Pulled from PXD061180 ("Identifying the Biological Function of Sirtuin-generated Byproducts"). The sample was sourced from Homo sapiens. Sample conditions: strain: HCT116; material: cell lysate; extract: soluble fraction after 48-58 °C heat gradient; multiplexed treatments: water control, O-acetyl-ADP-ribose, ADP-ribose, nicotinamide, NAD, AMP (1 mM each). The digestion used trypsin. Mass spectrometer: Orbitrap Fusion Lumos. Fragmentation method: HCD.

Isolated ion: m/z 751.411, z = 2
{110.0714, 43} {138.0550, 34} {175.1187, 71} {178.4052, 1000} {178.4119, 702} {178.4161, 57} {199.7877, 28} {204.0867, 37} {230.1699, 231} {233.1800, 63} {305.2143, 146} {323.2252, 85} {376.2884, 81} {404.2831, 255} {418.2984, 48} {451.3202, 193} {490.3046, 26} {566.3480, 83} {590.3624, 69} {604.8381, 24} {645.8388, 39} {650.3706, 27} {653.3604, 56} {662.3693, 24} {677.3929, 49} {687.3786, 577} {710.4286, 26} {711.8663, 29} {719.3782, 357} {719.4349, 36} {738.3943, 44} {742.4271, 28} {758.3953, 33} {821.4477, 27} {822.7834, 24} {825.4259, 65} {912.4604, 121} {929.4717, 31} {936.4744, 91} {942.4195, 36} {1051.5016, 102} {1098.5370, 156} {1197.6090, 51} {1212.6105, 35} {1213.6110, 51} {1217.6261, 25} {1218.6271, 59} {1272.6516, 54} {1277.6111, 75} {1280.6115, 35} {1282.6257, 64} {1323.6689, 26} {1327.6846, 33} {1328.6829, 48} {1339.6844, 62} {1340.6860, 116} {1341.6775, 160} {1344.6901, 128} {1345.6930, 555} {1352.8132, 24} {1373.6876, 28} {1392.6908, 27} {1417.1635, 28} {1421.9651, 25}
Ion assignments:
ion	m/z
y1 +K[TMTpro]	451.3202
y2 +D	566.3480
y4 +GD	738.3943
y5 +S	825.4259
y6 +S	912.4604
y7 +W	1098.5370
b1 +[TMTpro]-V	404.2831
b2 +W	590.3624
b3 +S	677.3929
b5 +SG	821.4477
b6 +D	936.4744
b7 +D	1051.5016
a1	376.2884
tag ion	305.2143
Assignment: [TMTpro]-VWSSGDDK[TMTpro]
Chance of being right: 99%
Alternative assignments: none close
Modified residues: a TMTpro tag on the N-terminus and a TMTpro tag on K8
Share of listed intensity explained: 21%
Backbone bonds with an ion: 7 of 7
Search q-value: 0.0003
Protein: Kunitz-type protease inhibitor 2 (SPINT2, O43291)
Residues: 235-242